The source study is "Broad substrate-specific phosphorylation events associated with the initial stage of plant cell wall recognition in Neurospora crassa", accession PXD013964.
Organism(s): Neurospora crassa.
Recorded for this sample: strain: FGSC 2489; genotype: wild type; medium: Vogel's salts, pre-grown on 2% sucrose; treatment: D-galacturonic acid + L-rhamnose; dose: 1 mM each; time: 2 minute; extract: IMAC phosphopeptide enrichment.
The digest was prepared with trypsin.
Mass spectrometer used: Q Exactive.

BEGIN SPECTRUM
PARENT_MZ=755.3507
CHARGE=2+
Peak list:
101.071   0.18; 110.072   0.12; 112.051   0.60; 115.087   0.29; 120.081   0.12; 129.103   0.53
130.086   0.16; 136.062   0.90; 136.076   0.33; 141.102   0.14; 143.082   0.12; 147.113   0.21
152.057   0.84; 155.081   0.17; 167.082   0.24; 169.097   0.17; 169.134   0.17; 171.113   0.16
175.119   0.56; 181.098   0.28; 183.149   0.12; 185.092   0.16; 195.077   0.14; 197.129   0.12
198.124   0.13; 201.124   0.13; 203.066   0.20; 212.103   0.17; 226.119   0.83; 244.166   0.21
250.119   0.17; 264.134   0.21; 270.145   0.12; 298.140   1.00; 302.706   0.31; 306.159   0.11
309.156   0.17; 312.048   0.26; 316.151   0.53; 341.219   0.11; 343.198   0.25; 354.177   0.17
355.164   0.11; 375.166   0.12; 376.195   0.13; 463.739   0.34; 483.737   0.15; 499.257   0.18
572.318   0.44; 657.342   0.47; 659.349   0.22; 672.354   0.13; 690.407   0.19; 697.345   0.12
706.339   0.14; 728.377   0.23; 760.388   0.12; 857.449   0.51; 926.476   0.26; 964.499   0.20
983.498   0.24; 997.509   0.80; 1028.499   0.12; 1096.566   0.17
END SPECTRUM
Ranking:
#1 DSIVAS(+79.97)PTSPVSNR: 99%
Molecular formula: C59H101N18O26P | Calculated mass: 1508.6872 Da | Bonds covered: 7 of 13 | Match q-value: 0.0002 | Source protein: Signal transduction protein Syg1 (NCU04201, Q1K7D4) | Observed mass: 1508.687 Da | Order taken from the database: D1-S2, V4-S6, P7-T8, P10-V11, S12-N13
Peak identities: [(298.140, "b3-H2O"), (997.509, "y10-H3PO4"), (175.119, "y1"), (316.151, "b3"), (857.449, "y8"), (572.318, "y5"), (463.739, "y9-H3PO4^2"), (926.476, "y9-H3PO4"), (659.349, "y6"), (203.066, "b2"), (499.257, "y10-H3PO4^2"), (376.195, "y3")]